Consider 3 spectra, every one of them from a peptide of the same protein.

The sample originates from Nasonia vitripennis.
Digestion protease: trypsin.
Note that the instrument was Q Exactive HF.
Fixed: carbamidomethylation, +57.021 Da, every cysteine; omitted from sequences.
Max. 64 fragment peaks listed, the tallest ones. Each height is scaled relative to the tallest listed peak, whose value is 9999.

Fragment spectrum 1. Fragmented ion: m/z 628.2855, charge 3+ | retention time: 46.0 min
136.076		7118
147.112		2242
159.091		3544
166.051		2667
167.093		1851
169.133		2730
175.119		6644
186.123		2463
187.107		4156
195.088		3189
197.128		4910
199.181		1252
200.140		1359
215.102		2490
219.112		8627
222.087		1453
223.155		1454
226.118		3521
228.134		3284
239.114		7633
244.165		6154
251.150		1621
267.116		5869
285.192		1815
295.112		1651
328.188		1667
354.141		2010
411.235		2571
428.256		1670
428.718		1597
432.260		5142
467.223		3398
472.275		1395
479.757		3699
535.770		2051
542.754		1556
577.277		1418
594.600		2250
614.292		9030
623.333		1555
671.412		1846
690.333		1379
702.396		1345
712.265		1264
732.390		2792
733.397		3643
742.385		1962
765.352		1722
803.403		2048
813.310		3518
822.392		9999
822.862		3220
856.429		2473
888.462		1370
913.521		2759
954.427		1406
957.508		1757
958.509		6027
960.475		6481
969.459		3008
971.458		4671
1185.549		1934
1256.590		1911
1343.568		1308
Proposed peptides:
- THDSWADVDNKFYER, secure
Assigned peaks: y1+ (175.119), y3+ (467.223), y4+ (614.292), y5+ (742.385), y6+ (856.429), y6++ (428.718), y7+ (971.458), y8++ (535.770), y9+ (1185.549), y10+ (1256.590), y12++ (765.352), y13++ (822.862), y14+++ (594.600), b2+ (239.114), b3+ (354.141), b7+ (813.310), y7-NH3+ (954.427), imm(Y) (136.076), imm(W) (159.091)

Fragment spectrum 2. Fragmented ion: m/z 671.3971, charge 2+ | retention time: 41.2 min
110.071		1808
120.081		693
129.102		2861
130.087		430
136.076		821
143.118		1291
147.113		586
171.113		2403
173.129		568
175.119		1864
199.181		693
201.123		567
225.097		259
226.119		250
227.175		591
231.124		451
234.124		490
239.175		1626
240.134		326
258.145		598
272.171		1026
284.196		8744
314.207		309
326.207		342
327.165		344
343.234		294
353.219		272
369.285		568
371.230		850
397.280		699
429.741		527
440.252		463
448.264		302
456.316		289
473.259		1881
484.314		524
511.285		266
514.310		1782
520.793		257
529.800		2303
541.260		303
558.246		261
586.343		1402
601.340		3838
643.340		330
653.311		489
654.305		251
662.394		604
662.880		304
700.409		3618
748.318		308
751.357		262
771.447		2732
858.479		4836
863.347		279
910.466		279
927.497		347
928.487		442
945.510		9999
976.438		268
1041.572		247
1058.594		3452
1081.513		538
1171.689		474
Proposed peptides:
- GLLLSSAVSPNKR, secure
Assigned peaks: y1+ (175.119), y4+ (514.310), y5+ (601.340), y6+ (700.409), y7+ (771.447), y8+ (858.479), y8++ (429.741), y9+ (945.510), y9++ (473.259), y10+ (1058.594), y10++ (529.800), y11+ (1171.689), y11++ (586.343), b2+ (171.113), b3+ (284.196), b4+ (397.280), b5+ (484.314), y9-H2O+ (927.497), y9-NH3+ (928.487), y10-NH3+ (1041.572), y10-H2O++ (520.793), a2+ (143.118), a4+ (369.285), a5+ (456.316), parent-H2O++ (662.394), parent-NH3++ (662.880), internal LS-CO (173.129), internal LL-CO (199.181), internal LS (201.123), internal LL (227.175), internal SAV-H2O (240.134), internal SAV (258.145), internal LLS (314.207)

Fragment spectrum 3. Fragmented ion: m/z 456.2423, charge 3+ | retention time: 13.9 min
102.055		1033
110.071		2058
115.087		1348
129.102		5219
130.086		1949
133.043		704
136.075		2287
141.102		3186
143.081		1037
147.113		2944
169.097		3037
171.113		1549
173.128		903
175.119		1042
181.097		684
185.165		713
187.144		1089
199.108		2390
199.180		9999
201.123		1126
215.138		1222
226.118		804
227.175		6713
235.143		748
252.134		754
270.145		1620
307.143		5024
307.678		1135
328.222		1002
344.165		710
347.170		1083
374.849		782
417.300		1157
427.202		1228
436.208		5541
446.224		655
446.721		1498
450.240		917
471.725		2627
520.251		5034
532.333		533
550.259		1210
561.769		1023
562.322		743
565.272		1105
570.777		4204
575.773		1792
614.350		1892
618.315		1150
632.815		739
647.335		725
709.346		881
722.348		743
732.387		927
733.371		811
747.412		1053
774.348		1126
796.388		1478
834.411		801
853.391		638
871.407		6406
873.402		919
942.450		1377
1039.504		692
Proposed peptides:
- LLTPAPSHKDCK, secure
Assigned peaks: y1+ (147.113), y2+ (307.143), y5++ (344.165), y6+ (774.348), y7+ (871.407), y7++ (436.208), y8+ (942.450), y8++ (471.725), y9+ (1039.504), y9++ (520.251), y9+++ (347.170), y10++ (570.777), b2+ (227.175), b3+ (328.222), y1-H2O+ (129.102), y1-NH3+ (130.086), y7-H2O+ (853.391), y7-H2O++ (427.202), y10-H2O++ (561.769), y11-H2O++ (618.315), a2+ (199.180), parent-H2O+++ (450.240), internal PA-CO (141.102), internal PA (169.097), internal TP-CO (171.113), internal TP-H2O (181.097), internal LT-CO (187.144), internal TP (199.108), internal LT (215.138), internal TPA-H2O (252.134), internal TPA (270.145), internal PSHKD (565.272), imm(H) (110.071), imm(C(cam)) (133.043)

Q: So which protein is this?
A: Chitinase (A0A7M7QHC3).